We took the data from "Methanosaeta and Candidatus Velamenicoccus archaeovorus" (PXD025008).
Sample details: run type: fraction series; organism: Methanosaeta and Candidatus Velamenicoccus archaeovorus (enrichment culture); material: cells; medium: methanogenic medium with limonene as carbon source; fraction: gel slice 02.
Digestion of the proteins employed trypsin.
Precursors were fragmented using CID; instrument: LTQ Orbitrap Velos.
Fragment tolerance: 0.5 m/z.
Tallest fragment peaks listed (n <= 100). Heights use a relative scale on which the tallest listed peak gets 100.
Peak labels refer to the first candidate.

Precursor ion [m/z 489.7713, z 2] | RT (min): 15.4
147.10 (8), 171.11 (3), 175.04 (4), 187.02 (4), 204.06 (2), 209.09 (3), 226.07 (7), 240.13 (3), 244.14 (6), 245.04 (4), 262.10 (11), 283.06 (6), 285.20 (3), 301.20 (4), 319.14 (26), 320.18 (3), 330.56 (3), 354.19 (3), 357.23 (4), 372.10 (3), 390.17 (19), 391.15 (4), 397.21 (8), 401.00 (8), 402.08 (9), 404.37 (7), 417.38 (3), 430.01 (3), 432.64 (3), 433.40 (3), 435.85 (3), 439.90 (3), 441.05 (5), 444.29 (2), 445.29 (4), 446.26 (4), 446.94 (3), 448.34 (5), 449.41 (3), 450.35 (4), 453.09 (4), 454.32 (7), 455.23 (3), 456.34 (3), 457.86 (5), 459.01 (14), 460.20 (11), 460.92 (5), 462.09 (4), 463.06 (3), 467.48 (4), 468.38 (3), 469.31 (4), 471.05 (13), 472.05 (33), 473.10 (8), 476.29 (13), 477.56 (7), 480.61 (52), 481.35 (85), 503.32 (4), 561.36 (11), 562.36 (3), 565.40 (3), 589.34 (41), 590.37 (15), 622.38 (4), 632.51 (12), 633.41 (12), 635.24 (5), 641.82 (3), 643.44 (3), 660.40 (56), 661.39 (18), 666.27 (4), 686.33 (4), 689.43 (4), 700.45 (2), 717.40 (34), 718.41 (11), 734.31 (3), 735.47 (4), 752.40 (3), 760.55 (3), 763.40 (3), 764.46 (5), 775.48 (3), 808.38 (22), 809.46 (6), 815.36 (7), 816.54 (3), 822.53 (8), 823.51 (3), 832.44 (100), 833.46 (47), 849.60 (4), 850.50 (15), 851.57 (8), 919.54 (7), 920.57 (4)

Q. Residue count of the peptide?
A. Number of residues: 9.

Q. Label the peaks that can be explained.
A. y(1) (147.10), y(2)-H2O (244.14), y(2) (262.10), a(3) (285.20), y(3) (319.14), y(4) (390.17), y(4) iso1 (391.15), b(4) (476.29), p-H2O++ (480.61), y(5) (503.32), a(5) (561.36), b(5) (589.34), b(5) iso1 (590.37), b(6)-NH3 (643.44), b(6) (660.40), b(6) iso1 (661.39), y(6) (666.27), b(7)-NH3 (700.45), b(7) (717.40), b(7) iso1 (718.41), b(8)-NH3 (815.36), b(8)-NH3 iso1 (816.54), y(8) (822.53), y(8) iso1 (823.51), b(8) (832.44), b(8) iso1 (833.46)

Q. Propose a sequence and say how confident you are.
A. {"RGVYLAGDK": "99%"}